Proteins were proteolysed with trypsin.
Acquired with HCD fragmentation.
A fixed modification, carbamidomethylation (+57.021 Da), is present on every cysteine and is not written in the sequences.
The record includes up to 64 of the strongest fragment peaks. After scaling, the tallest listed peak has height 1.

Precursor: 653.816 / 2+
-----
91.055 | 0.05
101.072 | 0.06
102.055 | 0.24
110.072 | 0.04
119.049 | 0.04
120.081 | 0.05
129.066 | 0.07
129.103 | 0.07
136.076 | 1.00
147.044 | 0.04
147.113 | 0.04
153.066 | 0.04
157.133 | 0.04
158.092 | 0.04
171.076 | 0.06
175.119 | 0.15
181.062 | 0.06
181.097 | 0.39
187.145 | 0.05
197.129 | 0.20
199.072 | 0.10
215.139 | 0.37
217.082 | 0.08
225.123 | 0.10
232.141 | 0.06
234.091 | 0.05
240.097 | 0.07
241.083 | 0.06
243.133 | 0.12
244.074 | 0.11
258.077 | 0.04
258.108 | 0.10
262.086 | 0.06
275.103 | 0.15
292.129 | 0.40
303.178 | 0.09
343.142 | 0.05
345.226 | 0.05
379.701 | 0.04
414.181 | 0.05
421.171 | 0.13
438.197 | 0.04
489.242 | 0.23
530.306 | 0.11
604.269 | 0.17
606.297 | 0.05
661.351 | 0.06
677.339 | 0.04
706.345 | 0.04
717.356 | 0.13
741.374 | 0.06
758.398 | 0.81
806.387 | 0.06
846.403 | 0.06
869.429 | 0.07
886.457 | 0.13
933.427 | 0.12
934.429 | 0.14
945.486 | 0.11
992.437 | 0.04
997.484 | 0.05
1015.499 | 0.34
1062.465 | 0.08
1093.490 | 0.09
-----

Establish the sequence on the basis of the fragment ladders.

For the precursor at m/z 653.816 in charge state 2+, the neutral mass is 1305.617 Da.

y fragments, read from the C-terminus, starting with one water and one proton (19.018):
y1 175.119: +156.101 = R
y2 232.141: +57.022 = G
y3 345.226: +113.085 = L/I
y5 530.306: +185.080 = a gap, perhaps A + N, or G + Q
y6 661.351: +131.045 = M
y7 758.398: +97.047 = P
y8 886.457: +128.059 = Q
y9 1015.499: +129.042 = E
From the last y ion to the whole peptide (MH+): 291.13 = a gap, perhaps Q + Y

Beginning at a proton (1.007), read the b ions from the N-terminus:
b2 292.129: +291.122 = a gap, perhaps Q + Y
b3 421.171: +129.042 = E

Combined: [gap 291.122]EQPM[gap 185.080]LGR. These steps give only the mass of each gap. L is written for L/I.

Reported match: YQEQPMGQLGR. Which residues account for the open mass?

291.122: YQ, 291.122 by calculation
185.080: GQ, 185.080 by calculation
Its calculated mass is 1305.614 Da, and the precursor gives 1305.617.

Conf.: confident
Peak annotations: 175.119 = y1 +R, 232.141 = y2 +G, 345.226 = y3 +L, 530.306 = y5 +GQ, 661.351 = y6 +M, 758.398 = y7 +P, 379.701 = y7++, 886.457 = y8 +Q, 1015.499 = y9 +E, 292.129 = b2 +YQ, 421.171 = b3 +E, 158.092 = y1-NH3, 741.374 = y7-NH3, 869.429 = y8-NH3, 997.484 = y9-H2O, 275.103 = b2-NH3, 240.097 = internal QE-H2O, 258.108 = internal QE, 414.181 = internal QPMG, 101.072 = immonium Q, 102.055 = immonium E, 136.076 = immonium Y
Probable co-eluting peptide: ELESELDGEQR (2+), giving 243.133 = b2, 303.178 = y2, 489.242 = y4, 604.269 = y5, 717.356 = y6, 933.427 = y8, 1062.465 = y9